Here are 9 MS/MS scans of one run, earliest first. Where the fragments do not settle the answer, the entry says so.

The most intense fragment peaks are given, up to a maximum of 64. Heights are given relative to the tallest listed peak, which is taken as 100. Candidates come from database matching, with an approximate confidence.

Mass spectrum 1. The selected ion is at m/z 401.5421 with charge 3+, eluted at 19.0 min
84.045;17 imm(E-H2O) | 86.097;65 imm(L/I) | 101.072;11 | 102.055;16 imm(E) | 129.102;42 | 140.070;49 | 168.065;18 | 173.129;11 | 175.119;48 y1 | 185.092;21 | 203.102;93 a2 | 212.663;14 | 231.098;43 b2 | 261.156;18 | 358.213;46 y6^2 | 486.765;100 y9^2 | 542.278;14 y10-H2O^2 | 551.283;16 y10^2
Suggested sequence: TEAGEIREAAR (90%)
Theoretical neutral mass: 1201.6051 Da
Bonds covered: 4 of 10
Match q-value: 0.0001
Precursor neutral mass: 1201.604 Da

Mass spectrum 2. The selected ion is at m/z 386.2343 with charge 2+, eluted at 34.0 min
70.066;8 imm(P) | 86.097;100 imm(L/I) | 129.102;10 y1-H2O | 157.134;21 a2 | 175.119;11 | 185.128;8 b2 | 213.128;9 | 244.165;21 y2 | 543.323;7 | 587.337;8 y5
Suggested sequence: LAITEPK (80%); else another sequence or form (20%)
Precursor neutral mass: 770.454 Da

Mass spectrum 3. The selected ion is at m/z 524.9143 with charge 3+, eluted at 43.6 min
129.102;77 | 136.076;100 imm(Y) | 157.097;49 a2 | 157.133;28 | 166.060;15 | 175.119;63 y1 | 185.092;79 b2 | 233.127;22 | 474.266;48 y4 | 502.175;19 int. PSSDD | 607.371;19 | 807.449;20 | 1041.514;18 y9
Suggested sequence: SPYPSSDDIHAVER (90%)
Theoretical neutral mass: 1571.7216 Da
Bonds covered: 4 of 13
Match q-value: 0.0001
Precursor neutral mass: 1571.721 Da

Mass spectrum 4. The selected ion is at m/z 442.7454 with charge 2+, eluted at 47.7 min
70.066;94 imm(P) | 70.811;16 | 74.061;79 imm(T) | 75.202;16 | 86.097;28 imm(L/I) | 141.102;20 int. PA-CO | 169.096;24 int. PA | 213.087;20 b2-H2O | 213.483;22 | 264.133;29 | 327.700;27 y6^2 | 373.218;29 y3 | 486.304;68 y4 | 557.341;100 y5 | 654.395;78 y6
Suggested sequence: [Acetyl]-STPALTPR (99%)
Theoretical neutral mass: 883.4763 Da
Bonds covered: 4 of 7
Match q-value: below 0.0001
Protein: Imidazoleglycerol-phosphate dehydratase (hisB, A0AAD3ZYS2)
Residues: 2-9
Precursor neutral mass: 883.476 Da

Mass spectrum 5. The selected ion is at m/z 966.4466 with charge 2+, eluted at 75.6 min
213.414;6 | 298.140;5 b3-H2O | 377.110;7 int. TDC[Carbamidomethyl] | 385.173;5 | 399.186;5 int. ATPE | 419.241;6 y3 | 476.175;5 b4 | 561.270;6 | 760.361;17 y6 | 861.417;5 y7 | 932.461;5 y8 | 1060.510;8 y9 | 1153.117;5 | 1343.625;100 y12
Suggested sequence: VTDC[Carbamidomethyl]IPADQATPEDLMR (90%)
Theoretical neutral mass: 1930.8765 Da
Bonds covered: 7 of 16
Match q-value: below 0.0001
Precursor neutral mass: 1930.879 Da

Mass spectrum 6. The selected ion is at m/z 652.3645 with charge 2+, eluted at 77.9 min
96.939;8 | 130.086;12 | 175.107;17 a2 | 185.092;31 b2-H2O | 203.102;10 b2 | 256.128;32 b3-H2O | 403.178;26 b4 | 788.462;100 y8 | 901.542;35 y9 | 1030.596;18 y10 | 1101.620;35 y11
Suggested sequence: TTAEIGSAITARL (90%)
Theoretical neutral mass: 1302.7143 Da
Bonds covered: 4 of 12
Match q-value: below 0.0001
Precursor neutral mass: 1302.714 Da

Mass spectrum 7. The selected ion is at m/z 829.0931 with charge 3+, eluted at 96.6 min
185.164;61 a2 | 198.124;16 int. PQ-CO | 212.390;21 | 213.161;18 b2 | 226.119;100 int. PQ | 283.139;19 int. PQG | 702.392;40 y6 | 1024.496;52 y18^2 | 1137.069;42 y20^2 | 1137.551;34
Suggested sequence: VLPQGTWAEVDRGTWSPSPVFR (60%); else another sequence or form (40%)
Precursor neutral mass: 2484.257 Da

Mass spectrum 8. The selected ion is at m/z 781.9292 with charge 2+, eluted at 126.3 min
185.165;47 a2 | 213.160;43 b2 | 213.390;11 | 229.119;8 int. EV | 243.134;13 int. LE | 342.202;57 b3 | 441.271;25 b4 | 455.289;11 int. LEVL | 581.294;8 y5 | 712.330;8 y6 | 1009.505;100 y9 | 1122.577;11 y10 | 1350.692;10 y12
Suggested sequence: VLEVLPSIMAEFSK (90%)
Theoretical neutral mass: 1561.8426 Da
Bonds covered: 6 of 13
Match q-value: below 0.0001
Precursor neutral mass: 1561.844 Da

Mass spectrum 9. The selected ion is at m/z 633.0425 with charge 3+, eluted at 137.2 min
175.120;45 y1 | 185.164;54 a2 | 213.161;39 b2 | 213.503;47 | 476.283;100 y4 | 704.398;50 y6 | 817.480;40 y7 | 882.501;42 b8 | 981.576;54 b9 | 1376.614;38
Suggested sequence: LVELGRDVVVLLDSITR (90%)
Theoretical neutral mass: 1896.1044 Da
Bonds covered: 7 of 16
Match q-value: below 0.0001
Precursor neutral mass: 1896.106 Da

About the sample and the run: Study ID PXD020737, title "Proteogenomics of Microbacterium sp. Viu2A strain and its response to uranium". This one is from Microbacterium sp. Experimental condition: strain: Viu2A. Digest: trypsin. Data acquired on Q Exactive HF.